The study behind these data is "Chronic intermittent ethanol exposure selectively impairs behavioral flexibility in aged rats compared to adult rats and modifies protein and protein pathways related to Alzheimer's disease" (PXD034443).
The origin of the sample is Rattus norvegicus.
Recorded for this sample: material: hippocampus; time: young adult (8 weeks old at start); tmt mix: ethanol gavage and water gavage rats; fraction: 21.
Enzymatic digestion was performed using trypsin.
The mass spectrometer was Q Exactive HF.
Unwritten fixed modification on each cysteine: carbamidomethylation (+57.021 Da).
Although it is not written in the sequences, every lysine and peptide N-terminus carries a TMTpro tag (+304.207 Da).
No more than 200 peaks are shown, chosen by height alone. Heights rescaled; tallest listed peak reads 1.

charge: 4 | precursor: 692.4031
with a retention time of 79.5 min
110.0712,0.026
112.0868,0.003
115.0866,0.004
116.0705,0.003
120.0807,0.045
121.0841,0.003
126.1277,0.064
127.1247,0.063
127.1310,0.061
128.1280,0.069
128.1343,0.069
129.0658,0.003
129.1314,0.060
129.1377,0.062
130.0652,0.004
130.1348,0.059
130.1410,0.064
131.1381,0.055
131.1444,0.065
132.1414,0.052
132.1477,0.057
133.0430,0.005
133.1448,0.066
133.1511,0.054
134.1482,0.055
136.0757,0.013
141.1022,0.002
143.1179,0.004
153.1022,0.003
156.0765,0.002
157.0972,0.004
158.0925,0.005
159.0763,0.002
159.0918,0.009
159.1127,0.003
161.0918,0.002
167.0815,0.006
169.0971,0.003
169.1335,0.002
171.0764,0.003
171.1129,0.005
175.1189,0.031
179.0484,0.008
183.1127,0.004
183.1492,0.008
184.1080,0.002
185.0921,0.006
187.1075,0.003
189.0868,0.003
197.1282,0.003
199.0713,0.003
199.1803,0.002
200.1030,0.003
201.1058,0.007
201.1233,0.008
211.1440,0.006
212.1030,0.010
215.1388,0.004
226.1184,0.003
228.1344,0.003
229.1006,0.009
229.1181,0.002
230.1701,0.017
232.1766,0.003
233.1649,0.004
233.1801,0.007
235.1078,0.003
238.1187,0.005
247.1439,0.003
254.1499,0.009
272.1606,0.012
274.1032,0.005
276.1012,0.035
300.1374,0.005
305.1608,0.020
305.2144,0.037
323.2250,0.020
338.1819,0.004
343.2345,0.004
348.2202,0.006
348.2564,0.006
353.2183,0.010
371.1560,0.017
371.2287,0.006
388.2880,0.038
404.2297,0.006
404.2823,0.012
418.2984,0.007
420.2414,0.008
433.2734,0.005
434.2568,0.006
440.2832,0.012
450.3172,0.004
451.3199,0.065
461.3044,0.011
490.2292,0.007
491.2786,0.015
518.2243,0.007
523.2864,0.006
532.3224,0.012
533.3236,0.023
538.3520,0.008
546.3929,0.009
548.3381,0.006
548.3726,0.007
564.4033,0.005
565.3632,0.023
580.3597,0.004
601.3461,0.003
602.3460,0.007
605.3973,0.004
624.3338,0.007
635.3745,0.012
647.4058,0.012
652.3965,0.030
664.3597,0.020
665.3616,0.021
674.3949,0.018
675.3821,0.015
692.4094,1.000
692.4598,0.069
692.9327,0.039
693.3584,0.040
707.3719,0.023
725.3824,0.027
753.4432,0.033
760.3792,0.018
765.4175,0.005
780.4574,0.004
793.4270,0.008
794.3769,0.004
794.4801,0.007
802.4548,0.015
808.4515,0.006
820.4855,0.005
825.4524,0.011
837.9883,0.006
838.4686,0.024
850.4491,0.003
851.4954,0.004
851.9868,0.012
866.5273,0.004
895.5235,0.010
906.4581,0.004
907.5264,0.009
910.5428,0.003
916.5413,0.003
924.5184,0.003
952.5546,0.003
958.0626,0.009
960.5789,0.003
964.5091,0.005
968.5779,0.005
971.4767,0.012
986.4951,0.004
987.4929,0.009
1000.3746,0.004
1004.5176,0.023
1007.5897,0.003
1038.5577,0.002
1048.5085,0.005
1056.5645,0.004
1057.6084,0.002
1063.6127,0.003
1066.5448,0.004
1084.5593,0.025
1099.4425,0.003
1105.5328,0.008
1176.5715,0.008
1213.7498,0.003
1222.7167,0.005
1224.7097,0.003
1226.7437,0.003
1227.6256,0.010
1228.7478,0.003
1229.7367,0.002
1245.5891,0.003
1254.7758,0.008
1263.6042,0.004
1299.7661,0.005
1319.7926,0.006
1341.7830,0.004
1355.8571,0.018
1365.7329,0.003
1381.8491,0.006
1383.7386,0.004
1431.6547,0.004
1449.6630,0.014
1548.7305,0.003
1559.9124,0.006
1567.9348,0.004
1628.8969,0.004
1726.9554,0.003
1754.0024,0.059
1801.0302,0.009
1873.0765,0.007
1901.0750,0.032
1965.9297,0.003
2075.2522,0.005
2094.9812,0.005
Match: SMTTILKPSADFLTSNK
ID confidence: 99%
Calculated monoisotopic mass: 2765.5819 Da | Error: +0.5 ppm | Share of listed intensity explained: 39% | Bonds covered: 12 of 16 | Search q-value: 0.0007 | Protein: Dedicator of cytokinesis 9 (Dock9, F1LSM8) | Residues the ladder does not order: S1-M2, L6-K7, P8-S9, A10-D11
Peaks accounted for:
imm(F)	120.08
imm(F) isotope	121.08
tag reporter	126.13
tag reporter	127.12
tag reporter	127.13
tag reporter	128.13
tag reporter	128.13
tag reporter	129.13
tag reporter	129.14
tag reporter	130.13
tag reporter	130.14
tag reporter	131.14
tag reporter	131.14
tag reporter	132.14
tag reporter	132.15
tag reporter	133.14
tag reporter	133.15
tag reporter	134.15
internal-SAD	274.10
intact tag	305.21
internal-PSAD	371.16
y1	451.32
internal-PSADF	518.22
b2	523.29
y2-NH3	548.34
y2	565.36
b3	624.33
y3-NH3	635.37
y3	652.40
b4-H2O	707.37
b4	725.38
y4	753.44
b5	838.47
y5	866.53
b13++	1007.59
y14-NH3++	1063.61
y10-H2O	1365.73
y10	1383.74
b9	1567.93
b11	1754.00
a12	1873.08
b12	1901.08